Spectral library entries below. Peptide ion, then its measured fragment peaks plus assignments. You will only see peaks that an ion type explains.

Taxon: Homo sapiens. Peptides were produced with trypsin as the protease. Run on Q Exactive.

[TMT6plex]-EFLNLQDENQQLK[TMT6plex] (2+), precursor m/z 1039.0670
  230.1703,999 (tag ion)
  359.2133,570 (b1)
  376.2757,363 (y1)
  478.2853,176 (a2)
  489.3633,118 (y2)
  506.2809,306 (b2)
  617.4182,148 (y3)
  619.3588,155 (b3)
  733.4072,463 (b4)
  1089.5769,153 (b7)
How sure: 0.99

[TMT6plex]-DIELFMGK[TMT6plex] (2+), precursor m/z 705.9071
  230.1704,999 (tag ion)
  345.1976,269 (b1)
  376.2765,298 (y1)
  430.2870,70 (a2)
  433.2976,119 (y2)
  458.2825,74 (b2)
  559.3265,46 (a3)
  564.3365,84 (y3)
  587.3254,217 (b3)
  700.4091,126 (b4)
  711.4060,79 (y4)
  824.4942,43 (y5)
  847.4767,53 (b5)
How sure: 0.99